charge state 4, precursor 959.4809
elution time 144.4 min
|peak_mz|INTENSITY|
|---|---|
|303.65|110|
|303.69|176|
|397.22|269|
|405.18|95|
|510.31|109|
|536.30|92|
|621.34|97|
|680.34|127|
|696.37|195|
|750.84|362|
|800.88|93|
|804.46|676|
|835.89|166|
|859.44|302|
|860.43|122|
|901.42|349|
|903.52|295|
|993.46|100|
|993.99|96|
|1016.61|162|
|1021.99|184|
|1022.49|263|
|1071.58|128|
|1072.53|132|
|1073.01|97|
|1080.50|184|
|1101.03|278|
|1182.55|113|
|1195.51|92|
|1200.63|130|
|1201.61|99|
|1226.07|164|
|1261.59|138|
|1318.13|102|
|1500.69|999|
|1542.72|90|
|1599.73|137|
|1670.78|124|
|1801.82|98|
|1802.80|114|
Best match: EIPIWIADYVLASYGTGAIMAVPAHDERDWEFAK
Certainty: 0.90
Mods: none
Matched intensity: 60%
Cleavages seen: 14 of 33
Species: Streptococcus mutans
Observed mass: 3833.894 Da
Fragment ions: 680.34 y5; 1080.50 y8; 1500.69 y12; 750.84 y12 2+; 1599.73 y13; 1670.78 y14; 835.89 y14 2+; 1801.82 y15; 901.42 y15 2+; 993.46 y17 2+; 1021.99 y18 2+; 1072.53 y19 2+; 1101.03 y20 2+; 1182.55 y21 2+; 1226.07 y22 2+; 1261.59 y23 2+; 1318.13 y24 2+; 1200.63 b10; 621.34 b5-H2O; 397.22 PIW internal; 510.31 IPIW internal; 1022.49 y18 2+ iso1

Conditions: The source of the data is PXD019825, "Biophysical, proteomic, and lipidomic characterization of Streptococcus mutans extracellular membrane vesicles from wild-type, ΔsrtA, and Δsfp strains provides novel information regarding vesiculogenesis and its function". In terms of species, the sample is from Streptococcus mutans serotype C. Recorded for this sample: material: cytoplasmic membrane; medium: Terleckyj defined medium; genotype: wild type. Protein digestion was performed with trypsin. Recorded on Q Exactive HF.